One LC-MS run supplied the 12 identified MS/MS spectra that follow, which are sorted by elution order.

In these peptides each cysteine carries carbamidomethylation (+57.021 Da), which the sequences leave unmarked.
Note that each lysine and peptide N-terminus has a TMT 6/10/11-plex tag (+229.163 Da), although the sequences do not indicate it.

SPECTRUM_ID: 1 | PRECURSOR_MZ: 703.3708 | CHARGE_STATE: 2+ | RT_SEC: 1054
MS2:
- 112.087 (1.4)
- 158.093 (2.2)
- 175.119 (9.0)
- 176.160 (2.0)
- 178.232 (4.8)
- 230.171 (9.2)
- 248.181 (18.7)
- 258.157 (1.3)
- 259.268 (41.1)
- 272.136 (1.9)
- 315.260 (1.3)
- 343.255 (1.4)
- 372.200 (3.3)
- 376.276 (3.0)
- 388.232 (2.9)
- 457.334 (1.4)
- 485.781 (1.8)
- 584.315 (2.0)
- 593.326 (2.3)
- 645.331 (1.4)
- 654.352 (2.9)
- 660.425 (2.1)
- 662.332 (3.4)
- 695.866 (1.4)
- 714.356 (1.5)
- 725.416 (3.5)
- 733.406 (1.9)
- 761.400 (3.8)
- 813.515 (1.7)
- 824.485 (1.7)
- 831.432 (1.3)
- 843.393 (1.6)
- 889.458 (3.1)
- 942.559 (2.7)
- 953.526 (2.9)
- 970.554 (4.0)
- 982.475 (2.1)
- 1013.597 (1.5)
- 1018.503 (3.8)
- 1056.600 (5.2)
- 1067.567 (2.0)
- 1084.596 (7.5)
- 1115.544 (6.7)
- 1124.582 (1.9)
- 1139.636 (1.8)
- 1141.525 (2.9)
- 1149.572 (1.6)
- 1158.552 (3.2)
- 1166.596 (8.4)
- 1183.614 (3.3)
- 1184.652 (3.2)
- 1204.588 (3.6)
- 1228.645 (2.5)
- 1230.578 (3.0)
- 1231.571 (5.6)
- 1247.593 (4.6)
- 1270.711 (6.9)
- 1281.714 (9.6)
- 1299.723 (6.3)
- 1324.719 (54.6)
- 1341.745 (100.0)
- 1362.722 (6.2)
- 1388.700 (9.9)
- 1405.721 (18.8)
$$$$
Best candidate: IRENVENM[+15.9949]R
Certainty: highly likely, 90%
Formula: C54[13C]4H101N18[15N]O19S
Ion assignments:
mz,ion
230.171,whole tag
175.119,y1
1084.596,b7
1056.600,a7
970.554,b6
725.416,b4-NH3
372.200,y3-CH4SO
953.526,b6-NH3
942.559,a6
158.093,y1-NH3
1067.567,b7-NH3
485.781,b6++
824.485,b5-NH3
843.393,y7-CH4SO
714.356,y6-CH4SO
112.087,immonium R-NH3
343.255,b1
258.157,y2-CH4SO
315.260,a1

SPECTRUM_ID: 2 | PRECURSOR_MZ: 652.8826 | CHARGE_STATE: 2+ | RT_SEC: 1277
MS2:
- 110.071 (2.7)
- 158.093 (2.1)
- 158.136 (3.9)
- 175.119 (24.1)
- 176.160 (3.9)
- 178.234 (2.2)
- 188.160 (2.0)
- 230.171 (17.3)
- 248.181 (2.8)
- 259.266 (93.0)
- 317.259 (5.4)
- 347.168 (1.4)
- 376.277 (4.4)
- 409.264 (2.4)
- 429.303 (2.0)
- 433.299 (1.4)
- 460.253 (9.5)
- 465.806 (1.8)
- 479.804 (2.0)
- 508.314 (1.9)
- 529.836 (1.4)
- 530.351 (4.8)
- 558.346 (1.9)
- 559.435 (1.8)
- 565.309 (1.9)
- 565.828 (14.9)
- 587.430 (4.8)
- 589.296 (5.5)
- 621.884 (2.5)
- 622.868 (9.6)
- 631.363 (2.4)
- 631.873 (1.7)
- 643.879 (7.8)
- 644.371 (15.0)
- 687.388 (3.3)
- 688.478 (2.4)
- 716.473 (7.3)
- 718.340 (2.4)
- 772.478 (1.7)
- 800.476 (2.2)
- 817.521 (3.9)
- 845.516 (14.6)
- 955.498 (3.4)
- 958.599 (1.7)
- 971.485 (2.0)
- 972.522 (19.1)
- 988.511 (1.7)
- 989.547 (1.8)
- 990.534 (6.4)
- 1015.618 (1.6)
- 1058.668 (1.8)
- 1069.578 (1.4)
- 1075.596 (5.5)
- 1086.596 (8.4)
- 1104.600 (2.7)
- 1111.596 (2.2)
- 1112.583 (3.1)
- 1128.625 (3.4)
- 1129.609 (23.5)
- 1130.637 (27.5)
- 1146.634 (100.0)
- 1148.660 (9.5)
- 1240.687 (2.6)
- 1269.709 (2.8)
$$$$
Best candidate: KEELGDR
Certainty: almost certain, 99%
Formula: C50[13C]8H99N13[15N]2O18
Ion assignments:
mz,ion
175.119,y1
230.171,whole tag
644.371,parent-NH3++
565.828,b6++
845.516,b3
460.253,y4
643.879,parent-H2O++
716.473,b2
589.296,y5
587.430,b1
817.521,a3
718.340,y6
688.478,a2
158.093,y1-NH3
479.804,b4++
508.314,b5++
559.435,a1
958.599,b4
1015.618,b5
347.168,y3

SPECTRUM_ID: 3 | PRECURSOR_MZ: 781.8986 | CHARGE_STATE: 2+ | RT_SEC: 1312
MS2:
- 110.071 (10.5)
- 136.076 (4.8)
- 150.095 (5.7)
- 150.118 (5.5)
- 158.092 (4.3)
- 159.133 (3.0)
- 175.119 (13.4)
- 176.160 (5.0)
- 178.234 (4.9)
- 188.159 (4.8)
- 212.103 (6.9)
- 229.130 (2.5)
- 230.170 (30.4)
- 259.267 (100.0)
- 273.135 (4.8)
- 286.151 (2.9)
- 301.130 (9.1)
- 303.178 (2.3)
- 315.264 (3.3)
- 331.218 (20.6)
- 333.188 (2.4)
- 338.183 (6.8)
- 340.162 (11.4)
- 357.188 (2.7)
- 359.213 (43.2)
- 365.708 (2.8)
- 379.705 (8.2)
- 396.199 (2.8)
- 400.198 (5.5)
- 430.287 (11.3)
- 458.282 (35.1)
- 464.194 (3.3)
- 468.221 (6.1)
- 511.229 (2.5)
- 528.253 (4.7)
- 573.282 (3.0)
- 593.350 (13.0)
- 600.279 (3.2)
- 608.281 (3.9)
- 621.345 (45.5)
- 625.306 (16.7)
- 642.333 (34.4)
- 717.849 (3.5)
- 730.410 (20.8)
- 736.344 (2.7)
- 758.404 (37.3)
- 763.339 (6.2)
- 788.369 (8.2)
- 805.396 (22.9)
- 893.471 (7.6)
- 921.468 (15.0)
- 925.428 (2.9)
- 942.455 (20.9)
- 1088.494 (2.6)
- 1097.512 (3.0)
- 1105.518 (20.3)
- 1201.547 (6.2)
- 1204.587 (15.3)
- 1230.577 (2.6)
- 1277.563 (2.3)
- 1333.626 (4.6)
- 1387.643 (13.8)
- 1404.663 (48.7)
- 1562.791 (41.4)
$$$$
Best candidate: EVYHYPNQQR
Certainty: almost certain, 99%
Formula: C67[13C]4H104N19[15N]O20
Ion assignments:
mz,ion
621.345,b3
359.213,b1
1562.791,parent
758.404,b4
458.282,b2
642.333,y5
230.170,whole tag
805.396,y6
942.455,y7
730.410,a4
331.218,a1
1105.518,y8
625.306,y5-NH3
1204.587,y9
921.468,b5
175.119,y1
593.350,a3
340.162,internal PNQ
430.287,a2
110.071,immonium H
301.130,internal YH
788.369,y6-NH3
893.471,a5
212.103,internal PN
468.221,internal PNQQ
400.198,internal VYH
273.135,internal YH-CO
136.076,immonium Y
528.253,y4-NH3
158.092,y1-NH3
464.194,internal YHY
925.428,y7-NH3
286.151,y2-NH3
1088.494,y8-NH3
303.178,y2

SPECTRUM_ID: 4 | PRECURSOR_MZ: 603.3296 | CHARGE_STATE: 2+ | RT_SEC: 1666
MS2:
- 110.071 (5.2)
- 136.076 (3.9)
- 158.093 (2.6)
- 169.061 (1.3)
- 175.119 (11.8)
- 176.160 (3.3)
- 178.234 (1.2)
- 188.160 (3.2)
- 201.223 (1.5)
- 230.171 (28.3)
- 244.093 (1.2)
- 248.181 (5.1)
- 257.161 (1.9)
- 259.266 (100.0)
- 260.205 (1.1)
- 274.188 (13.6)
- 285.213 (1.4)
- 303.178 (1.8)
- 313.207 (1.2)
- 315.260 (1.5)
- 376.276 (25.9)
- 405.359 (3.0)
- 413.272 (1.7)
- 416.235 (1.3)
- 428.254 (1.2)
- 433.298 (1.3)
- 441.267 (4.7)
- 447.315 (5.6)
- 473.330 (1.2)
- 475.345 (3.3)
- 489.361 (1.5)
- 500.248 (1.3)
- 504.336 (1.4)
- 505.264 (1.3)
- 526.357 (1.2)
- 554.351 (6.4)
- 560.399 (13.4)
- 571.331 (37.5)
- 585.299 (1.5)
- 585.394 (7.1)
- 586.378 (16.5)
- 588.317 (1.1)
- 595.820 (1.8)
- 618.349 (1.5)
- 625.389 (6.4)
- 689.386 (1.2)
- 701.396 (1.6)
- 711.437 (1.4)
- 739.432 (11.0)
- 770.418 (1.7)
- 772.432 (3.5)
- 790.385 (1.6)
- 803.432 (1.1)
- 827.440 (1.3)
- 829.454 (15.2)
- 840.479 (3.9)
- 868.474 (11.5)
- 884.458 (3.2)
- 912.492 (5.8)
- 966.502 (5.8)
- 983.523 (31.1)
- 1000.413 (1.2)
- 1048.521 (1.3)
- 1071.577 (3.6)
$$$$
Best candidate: M[+15.9949]GALANEVR
Certainty: highly likely, 90%
Formula: C47[13C]4H89N14[15N]O16S
Ion assignments:
mz,ion
571.331,parent-CH4SO++
230.171,whole tag
829.454,y8
274.188,y2
175.119,y1
868.474,b7-CH4SO
739.432,b6-CH4SO
554.351,b4-CH4SO
625.389,b5-CH4SO
441.267,b3-CH4SO
772.432,y7
158.093,y1-NH3
257.161,y2-NH3
701.396,y6
618.349,b4
500.248,y4-NH3
505.264,b3
689.386,b5
803.432,b6

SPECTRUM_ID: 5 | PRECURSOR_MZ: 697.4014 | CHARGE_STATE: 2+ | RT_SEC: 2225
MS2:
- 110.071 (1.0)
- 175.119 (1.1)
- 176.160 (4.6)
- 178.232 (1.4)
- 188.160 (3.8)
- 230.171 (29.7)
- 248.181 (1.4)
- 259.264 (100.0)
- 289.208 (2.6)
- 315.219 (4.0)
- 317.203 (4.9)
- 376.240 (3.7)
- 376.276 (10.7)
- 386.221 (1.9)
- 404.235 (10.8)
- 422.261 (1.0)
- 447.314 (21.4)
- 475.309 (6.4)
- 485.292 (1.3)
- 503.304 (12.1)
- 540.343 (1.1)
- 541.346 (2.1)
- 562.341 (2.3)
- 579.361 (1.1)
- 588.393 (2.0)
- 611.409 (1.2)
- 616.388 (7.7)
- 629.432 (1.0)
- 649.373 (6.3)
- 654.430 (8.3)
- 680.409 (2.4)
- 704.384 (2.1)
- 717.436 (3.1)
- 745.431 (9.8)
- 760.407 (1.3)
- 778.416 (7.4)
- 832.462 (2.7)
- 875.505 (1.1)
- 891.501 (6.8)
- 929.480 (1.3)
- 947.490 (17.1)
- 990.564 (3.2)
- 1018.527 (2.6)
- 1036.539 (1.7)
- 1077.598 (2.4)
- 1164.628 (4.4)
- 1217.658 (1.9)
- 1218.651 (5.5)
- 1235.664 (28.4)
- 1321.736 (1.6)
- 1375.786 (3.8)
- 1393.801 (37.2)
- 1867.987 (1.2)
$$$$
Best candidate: SSVLESDAK
Certainty: almost certain, 99%
Formula: C54[13C]8H106N12[15N]2O21
Ion assignments:
mz,ion
1393.801,parent
230.171,whole tag
447.314,y2
947.490,b7
503.304,b3
404.235,b2
376.276,y1
745.431,b5
616.388,b4
778.416,y5
891.501,y6
475.309,a3
649.373,y4
317.203,b1
376.240,a2
990.564,y7
717.436,a5
832.462,b6
289.208,a1
1018.527,b8
1077.598,y8
562.341,y3
588.393,a4
386.221,b2-H2O
929.480,b7-H2O
760.407,y5-H2O
485.292,b3-H2O

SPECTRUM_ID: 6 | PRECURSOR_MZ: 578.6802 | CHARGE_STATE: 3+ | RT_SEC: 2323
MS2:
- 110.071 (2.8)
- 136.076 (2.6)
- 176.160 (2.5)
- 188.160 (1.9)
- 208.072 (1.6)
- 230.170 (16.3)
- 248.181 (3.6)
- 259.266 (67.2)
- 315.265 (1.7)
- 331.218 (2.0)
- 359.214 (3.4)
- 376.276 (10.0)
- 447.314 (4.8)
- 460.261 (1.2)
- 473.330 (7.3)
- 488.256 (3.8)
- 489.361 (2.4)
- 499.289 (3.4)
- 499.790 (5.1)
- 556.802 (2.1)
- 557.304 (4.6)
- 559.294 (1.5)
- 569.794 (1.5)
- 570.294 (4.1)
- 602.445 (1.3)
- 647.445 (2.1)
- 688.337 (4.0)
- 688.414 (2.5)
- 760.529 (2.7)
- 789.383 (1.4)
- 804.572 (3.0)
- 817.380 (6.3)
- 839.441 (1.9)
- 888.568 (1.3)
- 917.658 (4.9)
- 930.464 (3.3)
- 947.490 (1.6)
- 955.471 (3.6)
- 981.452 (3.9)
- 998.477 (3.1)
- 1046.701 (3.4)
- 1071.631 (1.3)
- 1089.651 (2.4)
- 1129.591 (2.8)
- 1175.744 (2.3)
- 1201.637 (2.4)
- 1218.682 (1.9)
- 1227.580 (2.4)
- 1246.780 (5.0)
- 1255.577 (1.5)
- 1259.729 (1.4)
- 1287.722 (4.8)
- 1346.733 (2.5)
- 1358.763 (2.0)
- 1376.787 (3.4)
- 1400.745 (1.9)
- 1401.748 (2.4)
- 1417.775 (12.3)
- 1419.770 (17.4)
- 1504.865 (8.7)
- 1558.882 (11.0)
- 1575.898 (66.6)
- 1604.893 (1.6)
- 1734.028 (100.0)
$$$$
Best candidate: EEAEELKAK
Certainty: highly likely, 90%
Formula: C68[13C]12H135N14[15N]3O24
Ion assignments:
mz,ion
1734.028,parent
230.170,whole tag
376.276,y1
817.380,b5
1246.780,y7
917.658,y4
447.314,y2
1287.722,b7
688.337,b4
488.256,b2
359.214,b1
1046.701,y5
930.464,b6
804.572,y3
688.414,y8++
1175.744,y6
1358.763,b8
331.218,a1
559.294,b3
789.383,a5
1259.729,a7
460.261,a2

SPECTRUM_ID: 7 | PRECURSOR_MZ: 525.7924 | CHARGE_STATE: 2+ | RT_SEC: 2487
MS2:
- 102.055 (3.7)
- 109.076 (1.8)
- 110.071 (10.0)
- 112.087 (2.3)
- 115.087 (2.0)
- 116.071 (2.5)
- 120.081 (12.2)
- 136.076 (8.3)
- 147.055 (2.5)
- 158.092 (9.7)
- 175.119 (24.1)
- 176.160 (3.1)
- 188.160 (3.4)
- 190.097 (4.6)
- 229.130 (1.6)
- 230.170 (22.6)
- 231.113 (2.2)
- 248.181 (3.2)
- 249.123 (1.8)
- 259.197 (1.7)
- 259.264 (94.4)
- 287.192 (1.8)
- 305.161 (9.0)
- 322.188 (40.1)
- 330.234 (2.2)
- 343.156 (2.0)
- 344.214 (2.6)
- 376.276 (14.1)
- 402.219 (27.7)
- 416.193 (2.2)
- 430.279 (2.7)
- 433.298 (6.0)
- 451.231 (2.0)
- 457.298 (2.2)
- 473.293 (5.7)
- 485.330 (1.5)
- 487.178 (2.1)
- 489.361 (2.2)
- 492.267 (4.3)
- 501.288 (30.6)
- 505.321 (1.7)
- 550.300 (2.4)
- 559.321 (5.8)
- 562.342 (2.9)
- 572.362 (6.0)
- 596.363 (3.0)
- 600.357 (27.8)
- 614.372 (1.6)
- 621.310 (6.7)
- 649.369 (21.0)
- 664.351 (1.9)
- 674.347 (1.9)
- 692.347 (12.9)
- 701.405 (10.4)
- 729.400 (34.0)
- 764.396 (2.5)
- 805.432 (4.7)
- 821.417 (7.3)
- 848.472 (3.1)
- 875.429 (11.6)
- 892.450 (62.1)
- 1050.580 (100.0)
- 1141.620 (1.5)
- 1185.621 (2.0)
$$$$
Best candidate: GDVVEFR
Certainty: almost certain, 99%
Formula: C44[13C]4H76N11[15N]O14
Ion assignments:
mz,ion
1050.580,parent
322.188,y2
729.400,b5
501.288,b3
600.357,b4
402.219,b2
175.119,y1
230.170,whole tag
649.369,y5
120.081,immonium F
701.405,a5
158.092,y1-NH3
305.161,y2-NH3
572.362,a4
473.293,a3
102.055,immonium E
764.396,y6
550.300,y4
112.087,immonium R-NH3
451.231,y3
287.192,b1
259.197,a1

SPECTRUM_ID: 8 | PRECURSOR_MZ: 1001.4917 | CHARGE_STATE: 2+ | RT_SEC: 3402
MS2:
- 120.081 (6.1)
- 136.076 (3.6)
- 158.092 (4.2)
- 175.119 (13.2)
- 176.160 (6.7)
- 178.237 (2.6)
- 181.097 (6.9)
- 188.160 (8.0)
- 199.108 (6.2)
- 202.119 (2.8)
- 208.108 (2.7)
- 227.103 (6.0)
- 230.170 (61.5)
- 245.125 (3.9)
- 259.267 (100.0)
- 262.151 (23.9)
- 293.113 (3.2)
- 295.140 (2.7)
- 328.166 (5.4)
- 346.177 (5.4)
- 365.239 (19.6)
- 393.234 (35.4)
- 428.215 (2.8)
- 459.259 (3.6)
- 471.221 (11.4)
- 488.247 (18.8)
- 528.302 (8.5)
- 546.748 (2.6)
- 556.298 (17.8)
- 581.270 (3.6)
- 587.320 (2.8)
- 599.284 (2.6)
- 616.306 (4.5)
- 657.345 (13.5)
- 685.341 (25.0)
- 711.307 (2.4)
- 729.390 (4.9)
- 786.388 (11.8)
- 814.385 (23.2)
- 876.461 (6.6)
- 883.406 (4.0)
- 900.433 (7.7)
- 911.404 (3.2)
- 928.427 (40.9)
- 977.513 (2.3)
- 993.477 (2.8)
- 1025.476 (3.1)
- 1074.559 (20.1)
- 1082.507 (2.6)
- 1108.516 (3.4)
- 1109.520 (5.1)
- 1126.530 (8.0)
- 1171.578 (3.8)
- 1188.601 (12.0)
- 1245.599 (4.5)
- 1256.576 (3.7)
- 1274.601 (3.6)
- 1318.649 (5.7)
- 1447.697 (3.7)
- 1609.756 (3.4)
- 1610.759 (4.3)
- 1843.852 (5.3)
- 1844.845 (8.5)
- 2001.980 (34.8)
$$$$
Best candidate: YYEENPTFIQPESR
Certainty: almost certain, 99%
Formula: C88[13C]4H133N20[15N]O29
Ion assignments:
mz,ion
230.170,whole tag
928.427,b5
393.234,b1
2001.980,parent
685.341,b3
262.151,y2
814.385,b4
1074.559,y9
365.239,a1
488.247,y4
556.298,b2
657.345,a3
175.119,y1
1188.601,y10
786.388,a4
471.221,y4-NH3
528.302,a2
1126.530,b7
900.433,a5
181.097,internal PT-H2O
876.461,y7
199.108,internal PT
120.081,immonium F
227.103,internal PE
346.177,internal PTF
328.166,internal PTF-H2O
729.390,y6
616.306,y5
1610.759,y13 iso1
158.092,y1-NH3
245.125,y2-NH3
1171.578,y10-NH3
1256.576,b8-NH3
459.259,internal PTFI
136.076,immonium Y
1609.756,y13
1108.516,b7-H2O
911.404,b5-NH3
293.113,internal YE
1025.476,b6
587.320,internal PTFIQ
599.284,y5-NH3
977.513,y8

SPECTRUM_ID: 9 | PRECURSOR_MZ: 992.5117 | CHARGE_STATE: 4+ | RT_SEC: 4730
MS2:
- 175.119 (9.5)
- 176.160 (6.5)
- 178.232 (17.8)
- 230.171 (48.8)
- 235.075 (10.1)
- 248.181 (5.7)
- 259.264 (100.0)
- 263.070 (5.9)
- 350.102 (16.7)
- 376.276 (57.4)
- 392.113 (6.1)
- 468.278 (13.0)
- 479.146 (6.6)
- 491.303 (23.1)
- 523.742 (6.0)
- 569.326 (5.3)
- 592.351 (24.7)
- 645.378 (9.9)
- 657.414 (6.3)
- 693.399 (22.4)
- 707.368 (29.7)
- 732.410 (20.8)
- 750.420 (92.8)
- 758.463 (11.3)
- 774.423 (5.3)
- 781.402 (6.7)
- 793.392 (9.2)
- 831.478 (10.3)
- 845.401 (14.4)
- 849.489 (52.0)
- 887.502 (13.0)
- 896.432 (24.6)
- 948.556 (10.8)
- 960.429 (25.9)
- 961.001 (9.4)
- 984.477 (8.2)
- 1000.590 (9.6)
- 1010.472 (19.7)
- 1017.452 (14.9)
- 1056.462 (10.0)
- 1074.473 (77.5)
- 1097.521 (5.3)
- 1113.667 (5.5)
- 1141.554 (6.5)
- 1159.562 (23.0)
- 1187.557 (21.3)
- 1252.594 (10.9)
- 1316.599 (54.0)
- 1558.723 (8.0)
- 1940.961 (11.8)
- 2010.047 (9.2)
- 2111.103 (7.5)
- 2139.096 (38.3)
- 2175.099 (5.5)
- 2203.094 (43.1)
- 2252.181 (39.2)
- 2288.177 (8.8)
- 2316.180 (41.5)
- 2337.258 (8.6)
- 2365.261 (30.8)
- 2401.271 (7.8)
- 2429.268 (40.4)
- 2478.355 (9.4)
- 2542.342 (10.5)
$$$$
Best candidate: THTM[+15.9949]ENGGIELETGKELIISM[+15.9949]DEVVGTTDK
Certainty: highly likely, 90%
Formula: C160[13C]12H287N38[15N]3O60S2
Ion assignments:
mz,ion
750.420,y5
376.276,y1
849.489,y6
230.171,whole tag
592.351,y3
491.303,y2
693.399,y4
732.410,y5-H2O
350.102,internal SM[+15.9949]D
845.401,b5
468.278,b2
948.556,y7
831.478,y6-H2O
1056.462,b8-NH3
645.378,internal ETGK
781.402,b5-CH4SO
479.146,internal SM[+15.9949]DE
657.414,internal GKEL
392.113,internal M[+15.9949]DE
569.326,b3

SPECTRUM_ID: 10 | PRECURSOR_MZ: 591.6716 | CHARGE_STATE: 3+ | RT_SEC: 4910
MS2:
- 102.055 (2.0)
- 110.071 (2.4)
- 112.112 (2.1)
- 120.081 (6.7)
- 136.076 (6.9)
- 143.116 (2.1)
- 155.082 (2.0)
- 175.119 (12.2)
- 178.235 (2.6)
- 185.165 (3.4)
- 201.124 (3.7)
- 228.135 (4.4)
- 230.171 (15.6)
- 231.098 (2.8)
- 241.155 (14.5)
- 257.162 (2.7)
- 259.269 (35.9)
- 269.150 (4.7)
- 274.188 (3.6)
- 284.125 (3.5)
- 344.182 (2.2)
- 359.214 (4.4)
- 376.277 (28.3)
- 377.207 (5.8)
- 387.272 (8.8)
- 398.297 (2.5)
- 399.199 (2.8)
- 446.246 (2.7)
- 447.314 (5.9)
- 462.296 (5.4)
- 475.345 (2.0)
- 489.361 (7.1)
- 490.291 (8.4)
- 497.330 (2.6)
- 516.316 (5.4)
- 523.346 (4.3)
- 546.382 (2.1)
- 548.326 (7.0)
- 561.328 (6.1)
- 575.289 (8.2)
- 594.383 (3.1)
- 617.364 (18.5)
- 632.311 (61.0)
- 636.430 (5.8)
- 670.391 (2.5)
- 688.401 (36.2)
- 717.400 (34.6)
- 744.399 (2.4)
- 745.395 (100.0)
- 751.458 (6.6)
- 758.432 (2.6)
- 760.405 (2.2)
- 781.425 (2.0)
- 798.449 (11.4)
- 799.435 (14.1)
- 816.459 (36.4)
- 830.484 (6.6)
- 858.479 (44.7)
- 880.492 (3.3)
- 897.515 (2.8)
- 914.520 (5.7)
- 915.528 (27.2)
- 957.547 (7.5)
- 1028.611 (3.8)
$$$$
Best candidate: ESEGLIVQATELVR
Certainty: almost certain, 99%
Formula: C74[13C]4H134N19[15N]O26
Ion assignments:
mz,ion
745.395,b5
632.311,b4
858.479,b6
816.459,y7
688.401,y6
717.400,a5
915.528,y8
617.364,y5
230.171,whole tag
799.435,y7-NH3
175.119,y1
798.449,y7-H2O
387.272,y3
575.289,b3
957.547,b7
830.484,a6
516.316,y4
359.214,b1
228.135,internal VQ
1028.611,y9
274.188,y2
231.098,internal TE
897.515,y8-H2O
446.246,b2
257.162,y2-NH3
670.391,y6-H2O
344.182,internal TEL
102.055,immonium E

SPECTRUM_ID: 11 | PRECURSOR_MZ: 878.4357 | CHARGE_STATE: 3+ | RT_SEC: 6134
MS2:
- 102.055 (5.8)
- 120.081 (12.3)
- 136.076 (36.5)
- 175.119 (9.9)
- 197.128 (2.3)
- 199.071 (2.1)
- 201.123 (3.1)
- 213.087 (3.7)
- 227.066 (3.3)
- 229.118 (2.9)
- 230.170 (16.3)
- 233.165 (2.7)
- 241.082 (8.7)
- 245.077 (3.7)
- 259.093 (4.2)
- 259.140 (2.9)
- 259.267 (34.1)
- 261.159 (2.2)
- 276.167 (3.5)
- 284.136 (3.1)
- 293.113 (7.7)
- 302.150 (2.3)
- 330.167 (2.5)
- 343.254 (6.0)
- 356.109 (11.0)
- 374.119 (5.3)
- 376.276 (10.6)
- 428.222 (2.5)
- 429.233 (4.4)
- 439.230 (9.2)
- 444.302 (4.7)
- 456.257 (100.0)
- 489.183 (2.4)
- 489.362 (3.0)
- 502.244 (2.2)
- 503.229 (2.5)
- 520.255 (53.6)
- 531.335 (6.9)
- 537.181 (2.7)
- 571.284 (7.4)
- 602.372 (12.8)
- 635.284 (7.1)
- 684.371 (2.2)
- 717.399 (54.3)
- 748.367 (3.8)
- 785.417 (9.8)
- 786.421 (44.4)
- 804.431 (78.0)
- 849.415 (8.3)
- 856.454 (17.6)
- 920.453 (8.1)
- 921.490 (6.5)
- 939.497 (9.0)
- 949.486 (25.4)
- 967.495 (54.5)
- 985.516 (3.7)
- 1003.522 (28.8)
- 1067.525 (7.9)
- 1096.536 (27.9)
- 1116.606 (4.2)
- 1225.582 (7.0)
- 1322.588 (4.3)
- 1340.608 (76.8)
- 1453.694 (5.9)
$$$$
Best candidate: LTSADSYEEDLLFATLDPM[+15.9949]TR
Certainty: almost certain, 99%
Formula: C112[13C]4H182N25[15N]O41S
Ion assignments:
mz,ion
456.257,y4-CH4SO
804.431,b6
1340.608,b10
967.495,b7
717.399,b5
520.255,y4
786.421,b6-H2O
136.076,immonium Y
1003.522,y9-CH4SO
1096.536,b8
949.486,b7-H2O
856.454,y8-CH4SO
230.170,whole tag
602.372,b4
120.081,immonium F
356.109,internal EED-H2O
175.119,y1
785.417,y7-CH4SO
939.497,a7
241.082,internal EE-H2O
849.415,y7
920.453,y8
1067.525,y9
293.113,internal YE
571.284,y5-CH4SO
635.284,y5
1225.582,b9
531.335,b3
343.254,b1
1453.694,b11
102.055,immonium E
374.119,internal EED
444.302,b2
1322.588,b10-H2O
259.093,internal EE
1116.606,y10-CH4SO
748.367,y6
245.077,internal ED
213.087,internal DP
276.167,y2
227.066,internal ED-H2O
201.123,internal DL-CO
259.140,y2-NH3
229.118,internal DL
537.181,internal YEED
233.165,internal LF-CO
503.229,y4-NH3
330.167,internal TLD
684.371,y6-CH4SO
502.244,y4-H2O
261.159,internal LF

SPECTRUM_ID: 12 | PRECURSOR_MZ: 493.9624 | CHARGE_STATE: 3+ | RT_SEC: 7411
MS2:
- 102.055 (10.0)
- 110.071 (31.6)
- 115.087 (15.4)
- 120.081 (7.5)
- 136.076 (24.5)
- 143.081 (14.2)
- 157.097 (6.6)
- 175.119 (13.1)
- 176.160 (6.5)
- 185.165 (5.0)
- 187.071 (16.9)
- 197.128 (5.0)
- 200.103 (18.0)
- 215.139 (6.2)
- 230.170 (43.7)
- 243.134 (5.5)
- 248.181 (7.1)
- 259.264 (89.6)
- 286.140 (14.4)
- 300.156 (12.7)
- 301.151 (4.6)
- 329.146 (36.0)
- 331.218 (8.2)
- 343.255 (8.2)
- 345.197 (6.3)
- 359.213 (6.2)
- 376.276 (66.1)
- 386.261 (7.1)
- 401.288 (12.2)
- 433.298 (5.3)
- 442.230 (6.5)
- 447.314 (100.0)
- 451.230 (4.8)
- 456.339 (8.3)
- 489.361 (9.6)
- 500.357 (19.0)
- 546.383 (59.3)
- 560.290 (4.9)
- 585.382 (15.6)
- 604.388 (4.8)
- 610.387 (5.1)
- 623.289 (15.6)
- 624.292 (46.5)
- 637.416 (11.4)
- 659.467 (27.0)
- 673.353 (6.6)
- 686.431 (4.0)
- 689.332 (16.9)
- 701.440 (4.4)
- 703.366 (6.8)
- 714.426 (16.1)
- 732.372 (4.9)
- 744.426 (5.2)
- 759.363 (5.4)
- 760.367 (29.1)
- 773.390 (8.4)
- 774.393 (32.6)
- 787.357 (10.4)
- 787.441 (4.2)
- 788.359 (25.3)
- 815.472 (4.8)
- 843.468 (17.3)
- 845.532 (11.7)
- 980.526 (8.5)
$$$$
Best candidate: ILEEEHVIIR
Certainty: almost certain, 99%
Formula: C64[13C]4H115N16[15N]O19
Ion assignments:
mz,ion
230.170,whole tag
110.071,immonium H
500.357,y4
843.468,b5
714.426,b4
585.382,b3
175.119,y1
401.288,y3
637.416,y5
102.055,immonium E
980.526,b6
456.339,b2
343.255,b1
815.472,a5
686.431,a4

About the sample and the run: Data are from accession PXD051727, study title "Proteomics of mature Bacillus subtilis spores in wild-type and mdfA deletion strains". The biological source of the sample is Bacillus subtilis PY79. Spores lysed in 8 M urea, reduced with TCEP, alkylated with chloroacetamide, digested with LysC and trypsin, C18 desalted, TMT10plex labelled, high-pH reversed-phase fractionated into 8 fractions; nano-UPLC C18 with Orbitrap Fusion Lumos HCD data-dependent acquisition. The sample: strain: PY79; material: mature spores; extract: high pH reversed-phase peptide fraction; fraction: 2. Proteins were cut into peptides with trypsin.